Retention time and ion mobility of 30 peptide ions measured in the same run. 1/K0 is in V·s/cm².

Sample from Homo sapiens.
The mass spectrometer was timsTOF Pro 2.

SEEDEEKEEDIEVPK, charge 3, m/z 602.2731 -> 1/K0 0.926, RT 43.0 min
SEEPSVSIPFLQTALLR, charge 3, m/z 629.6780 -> 1/K0 0.860, RT 99.9 min
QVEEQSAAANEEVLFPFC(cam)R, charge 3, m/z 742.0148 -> 1/K0 0.989, RT 81.0 min
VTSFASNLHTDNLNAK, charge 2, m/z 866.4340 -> 1/K0 1.168, RT 50.6 min
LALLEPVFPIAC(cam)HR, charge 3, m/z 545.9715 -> 1/K0 0.880, RT 84.8 min
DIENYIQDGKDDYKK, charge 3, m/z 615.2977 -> 1/K0 0.865, RT 49.5 min
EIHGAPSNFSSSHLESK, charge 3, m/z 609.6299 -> 1/K0 0.944, RT 37.5 min
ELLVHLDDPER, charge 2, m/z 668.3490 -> 1/K0 0.995, RT 58.7 min
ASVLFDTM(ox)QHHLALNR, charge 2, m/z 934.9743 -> 1/K0 1.202, RT 56.2 min
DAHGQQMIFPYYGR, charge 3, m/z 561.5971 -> 1/K0 0.875, RT 64.6 min
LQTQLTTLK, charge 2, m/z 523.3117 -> 1/K0 0.902, RT 60.3 min
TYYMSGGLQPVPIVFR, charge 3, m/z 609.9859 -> 1/K0 0.831, RT 87.6 min
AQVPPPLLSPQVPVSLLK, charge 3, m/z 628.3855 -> 1/K0 0.963, RT 93.0 min
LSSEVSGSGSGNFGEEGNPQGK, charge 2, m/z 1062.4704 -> 1/K0 1.168, RT 44.1 min
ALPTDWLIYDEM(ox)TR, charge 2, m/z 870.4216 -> 1/K0 1.114, RT 84.9 min
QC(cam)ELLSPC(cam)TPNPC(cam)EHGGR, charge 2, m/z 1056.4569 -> 1/K0 1.228, RT 50.0 min
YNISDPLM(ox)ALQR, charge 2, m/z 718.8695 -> 1/K0 1.021, RT 76.2 min
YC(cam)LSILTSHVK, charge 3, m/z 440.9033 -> 1/K0 0.814, RT 60.7 min
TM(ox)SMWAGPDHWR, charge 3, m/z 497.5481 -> 1/K0 0.824, RT 55.7 min
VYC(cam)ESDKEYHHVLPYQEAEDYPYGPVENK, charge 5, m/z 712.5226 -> 1/K0 0.981, RT 60.0 min
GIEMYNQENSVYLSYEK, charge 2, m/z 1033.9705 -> 1/K0 1.203, RT 68.8 min
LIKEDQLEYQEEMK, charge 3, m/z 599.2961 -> 1/K0 0.888, RT 52.6 min
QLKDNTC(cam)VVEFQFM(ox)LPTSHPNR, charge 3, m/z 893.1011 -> 1/K0 1.073, RT 71.9 min
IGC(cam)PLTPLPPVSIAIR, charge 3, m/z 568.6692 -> 1/K0 0.909, RT 88.5 min
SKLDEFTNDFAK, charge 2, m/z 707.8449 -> 1/K0 1.025, RT 57.9 min
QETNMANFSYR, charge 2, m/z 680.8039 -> 1/K0 0.987, RT 49.8 min
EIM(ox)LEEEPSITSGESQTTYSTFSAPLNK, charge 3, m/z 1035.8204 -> 1/K0 1.159, RT 80.2 min
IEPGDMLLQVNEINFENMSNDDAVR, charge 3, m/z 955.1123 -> 1/K0 1.017, RT 97.8 min
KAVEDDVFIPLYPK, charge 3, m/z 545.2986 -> 1/K0 0.853, RT 73.8 min
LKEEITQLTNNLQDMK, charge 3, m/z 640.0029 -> 1/K0 0.878, RT 68.3 min